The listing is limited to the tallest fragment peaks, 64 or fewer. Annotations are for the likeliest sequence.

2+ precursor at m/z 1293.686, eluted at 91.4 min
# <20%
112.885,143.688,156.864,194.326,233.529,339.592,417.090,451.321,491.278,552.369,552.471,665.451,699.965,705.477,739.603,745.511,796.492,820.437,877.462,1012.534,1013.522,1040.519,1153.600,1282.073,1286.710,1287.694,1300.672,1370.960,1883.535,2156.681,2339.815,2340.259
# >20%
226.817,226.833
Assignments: 820.437 b5 | 1286.710 y8 | 1040.519 b7 | 1153.600 b8 | 877.462 b6 | 491.278 b2 | 451.321 y1 | 665.451 y3 | 1300.672 b9 | 796.492 y4 | 552.369 y2
Putative peptide: [TMTpro]-ADSLEGYLFPETYMLTK[TMTpro] [99%]
Calculated monoisotopic mass: 2585.3584 Da
Matched intensity: 29%
Backbone bonds with an ion: 10 of 16
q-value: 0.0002
Organism: Bdellovibrio bacteriovorus
Neutral mass: 2585.357 Da
Order taken from the database: A1-D2, S3-E5, P10-Y13

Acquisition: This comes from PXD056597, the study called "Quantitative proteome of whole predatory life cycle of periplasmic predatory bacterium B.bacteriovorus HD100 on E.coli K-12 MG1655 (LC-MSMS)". The sample under study is from Bdellovibrio bacteriovorus HD100. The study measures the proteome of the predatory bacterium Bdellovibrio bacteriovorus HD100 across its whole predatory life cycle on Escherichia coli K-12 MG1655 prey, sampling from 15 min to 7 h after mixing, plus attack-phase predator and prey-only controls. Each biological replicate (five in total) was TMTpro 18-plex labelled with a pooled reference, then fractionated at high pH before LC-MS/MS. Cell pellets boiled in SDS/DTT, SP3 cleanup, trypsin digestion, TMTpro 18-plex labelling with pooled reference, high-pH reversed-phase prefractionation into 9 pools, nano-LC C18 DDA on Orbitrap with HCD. Conditions of this sample: strain: HD100 and K-12 MG1655; material: cell pellet; genotype: wild type; medium: Ca/HEPES buffer. Digestion protease: trypsin. Instrument of acquisition: Orbitrap Fusion Lumos.